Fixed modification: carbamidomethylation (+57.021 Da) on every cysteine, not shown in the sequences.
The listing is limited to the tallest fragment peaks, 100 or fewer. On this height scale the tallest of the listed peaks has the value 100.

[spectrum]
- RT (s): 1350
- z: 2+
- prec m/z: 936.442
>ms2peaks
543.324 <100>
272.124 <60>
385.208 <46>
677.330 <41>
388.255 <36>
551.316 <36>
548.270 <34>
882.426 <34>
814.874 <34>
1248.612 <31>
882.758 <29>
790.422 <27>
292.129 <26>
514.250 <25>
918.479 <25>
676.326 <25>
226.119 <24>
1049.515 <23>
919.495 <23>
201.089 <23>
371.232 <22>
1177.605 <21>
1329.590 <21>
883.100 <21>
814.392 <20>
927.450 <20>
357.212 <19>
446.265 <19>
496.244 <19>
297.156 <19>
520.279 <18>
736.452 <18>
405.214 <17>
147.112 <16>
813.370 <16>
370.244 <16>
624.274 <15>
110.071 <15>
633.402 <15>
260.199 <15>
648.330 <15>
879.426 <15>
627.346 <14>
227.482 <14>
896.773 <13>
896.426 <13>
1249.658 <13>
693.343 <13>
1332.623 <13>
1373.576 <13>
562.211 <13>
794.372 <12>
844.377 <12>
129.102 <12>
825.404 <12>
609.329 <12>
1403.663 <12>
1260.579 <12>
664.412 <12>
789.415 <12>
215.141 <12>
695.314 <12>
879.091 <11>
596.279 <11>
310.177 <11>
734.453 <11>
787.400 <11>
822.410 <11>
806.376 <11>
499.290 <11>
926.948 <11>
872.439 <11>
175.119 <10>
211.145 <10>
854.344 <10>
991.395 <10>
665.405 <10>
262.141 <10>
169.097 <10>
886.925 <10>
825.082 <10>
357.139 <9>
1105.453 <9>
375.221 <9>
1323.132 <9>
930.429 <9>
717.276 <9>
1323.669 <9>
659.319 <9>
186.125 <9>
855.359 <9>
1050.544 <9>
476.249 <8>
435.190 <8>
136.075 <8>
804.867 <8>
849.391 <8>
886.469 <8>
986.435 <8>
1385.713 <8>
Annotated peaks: y1 +R (175.119) | y4 +ITG (446.265) | y5 +P (543.324) | y7 +ED (787.400) | y8 +V (886.469) | y9 +Y (1049.515) | y10 +Q (1177.605) | y11 +A (1248.612) | y12^2+ +H (693.343) | y16^2+ (886.925) | b6 (624.274) | b7 +A (695.314) | b9 +QY (986.435) | b12 +VED (1329.590) | b16^2+ (849.391) | a6 (596.279) | p-H2O^2+ (927.450) | immonium H (110.071) | immonium Y (136.075)
Best candidate: VEGNSHAQYVEDPITGR
Probability: 0.99
Alternative assignments: none close
Modified residues: none; Theoretical neutral mass: 1870.8810 Da; Cleavages seen: 10 of 16; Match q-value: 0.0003; Protein: Tumor protein 63 (p63) (TP63, F1MKA9); Position in protein: 267-283; Organism: Bos taurus

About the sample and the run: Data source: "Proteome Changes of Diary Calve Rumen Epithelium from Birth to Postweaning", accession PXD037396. Taxonomy: Bos taurus. Recorded for this sample: strain: Holstein; material: rumen epithelium. The protease used was trypsin. Spectra were recorded on Q Exactive HF using HCD fragmentation.